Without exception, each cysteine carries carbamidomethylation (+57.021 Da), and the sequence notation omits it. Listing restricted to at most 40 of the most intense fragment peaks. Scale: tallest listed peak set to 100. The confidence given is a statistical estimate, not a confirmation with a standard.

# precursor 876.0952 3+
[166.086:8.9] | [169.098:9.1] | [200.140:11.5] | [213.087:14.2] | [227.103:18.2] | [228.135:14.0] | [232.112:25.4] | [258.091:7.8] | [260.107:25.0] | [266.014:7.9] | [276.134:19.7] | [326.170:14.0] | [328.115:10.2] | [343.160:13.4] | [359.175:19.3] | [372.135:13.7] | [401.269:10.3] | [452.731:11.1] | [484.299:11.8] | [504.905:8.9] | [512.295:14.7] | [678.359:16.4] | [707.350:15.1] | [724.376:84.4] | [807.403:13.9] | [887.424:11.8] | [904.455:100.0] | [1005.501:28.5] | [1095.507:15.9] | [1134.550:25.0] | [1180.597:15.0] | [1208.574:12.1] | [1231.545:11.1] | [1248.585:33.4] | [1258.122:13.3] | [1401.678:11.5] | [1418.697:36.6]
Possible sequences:
  QNRIPDPCNIGLNETPEIENRF	high
Modifications: only the fixed ones
Monoisotopic mass: 2625.2605 Da
Intensity explained: 73%
Bonds covered: 11 of 21
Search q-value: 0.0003
Precursor neutral mass: 2625.264 Da
Order not shown by the fragments: Q1-I4, P5-D6, P7-N9, G11-L12, I18-R21
Peak assignments:
[166.086:8.9] = y1 | [169.098:9.1] = unknown | [200.140:11.5] = internal NI-CO | [213.087:14.2] = internal PD | [227.103:18.2] = internal PE | [228.135:14.0] = internal NI | [232.112:25.4] = unknown | [258.091:7.8] = internal PC | [260.107:25.0] = unknown | [266.014:7.9] = unknown | [276.134:19.7] = unknown | [326.170:14.0] = internal IPD | [328.115:10.2] = unknown | [343.160:13.4] = unknown | [359.175:19.3] = unknown | [372.135:13.7] = internal PCN | [401.269:10.3] = unknown | [452.731:11.1] = y7++ | [484.299:11.8] = a4 | [504.905:8.9] = unknown | [512.295:14.7] = b4 | [678.359:16.4] = y5 | [707.350:15.1] = b6-NH3 | [724.376:84.4] = b6 | [807.403:13.9] = y6 | [887.424:11.8] = y7-NH3 | [904.455:100.0] = y7 | [1005.501:28.5] = y8 | [1095.507:15.9] = b9 | [1134.550:25.0] = y9 | [1180.597:15.0] = unknown | [1208.574:12.1] = unknown | [1231.545:11.1] = unknown | [1248.585:33.4] = y10 | [1258.122:13.3] = unknown | [1401.678:11.5] = y12-NH3 | [1418.697:36.6] = y12

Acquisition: This sample is of Caenorhabditis elegans origin. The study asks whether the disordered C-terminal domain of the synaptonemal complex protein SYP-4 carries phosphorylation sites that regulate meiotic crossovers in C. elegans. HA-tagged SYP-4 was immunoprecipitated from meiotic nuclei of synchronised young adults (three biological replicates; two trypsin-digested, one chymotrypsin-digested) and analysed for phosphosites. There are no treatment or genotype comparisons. Proteolysis was carried out with chymotrypsin.